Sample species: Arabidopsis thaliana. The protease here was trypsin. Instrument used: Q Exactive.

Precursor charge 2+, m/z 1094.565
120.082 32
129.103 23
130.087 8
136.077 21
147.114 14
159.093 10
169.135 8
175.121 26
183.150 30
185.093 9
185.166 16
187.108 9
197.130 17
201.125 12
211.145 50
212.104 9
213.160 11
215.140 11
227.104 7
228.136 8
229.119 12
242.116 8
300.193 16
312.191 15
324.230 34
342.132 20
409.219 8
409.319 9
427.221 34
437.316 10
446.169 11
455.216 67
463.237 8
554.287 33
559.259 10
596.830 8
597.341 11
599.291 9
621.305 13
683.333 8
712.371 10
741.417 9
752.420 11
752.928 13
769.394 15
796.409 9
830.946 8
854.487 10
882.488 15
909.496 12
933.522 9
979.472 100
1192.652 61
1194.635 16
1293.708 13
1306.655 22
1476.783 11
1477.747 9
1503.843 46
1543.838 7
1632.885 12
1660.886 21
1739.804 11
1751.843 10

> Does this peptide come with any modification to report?
Yes, namely carbamidomethylation on C5 and carbamidomethylation on C18.

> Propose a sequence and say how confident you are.
LPIIC(+57.02)DGILVDPNFGTGC(+57.02)VK
Posterior probability: 99%

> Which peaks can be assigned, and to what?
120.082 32 immonium F
129.103 23 y1-H2O
130.087 8 y1-NH3
136.077 21 none
147.114 14 y1
159.093 10 none
169.135 8 none
175.121 26 none
183.150 30 a2
185.093 9 none
185.166 16 none
187.108 9 none
197.130 17 none
201.125 12 none
211.145 50 b2
212.104 9 none
213.160 11 none
215.140 11 none
227.104 7 none
228.136 8 none
229.119 12 none
242.116 8 none
300.193 16 none
312.191 15 none
324.230 34 b3
342.132 20 none
409.219 8 none
409.319 9 a4
427.221 34 none
437.316 10 b4
446.169 11 none
455.216 67 none
463.237 8 y4
554.287 33 none
559.259 10 none
596.830 8 none
597.341 11 b5
599.291 9 internal PIIC(+57.02)D
621.305 13 y6
683.333 8 none
712.371 10 b6
741.417 9 none
752.420 11 none
752.928 13 none
769.394 15 b7
796.409 9 y15²⁺
830.946 8 none
854.487 10 a8
882.488 15 b8
909.496 12 none
933.522 9 none
979.472 100 y9
1192.652 61 none
1194.635 16 none
1293.708 13 none
1306.655 22 y12
1476.783 11 none
1477.747 9 none
1503.843 46 none
1543.838 7 none
1632.885 12 none
1660.886 21 none
1739.804 11 none
1751.843 10 y16

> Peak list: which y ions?
y1, y4, y6, y9, y12, y15 and y16.

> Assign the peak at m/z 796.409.
m/z 796.409 is due to y15²⁺, that is, the last 15 residues (DGILVDPNFGTGCVK), charge 2+.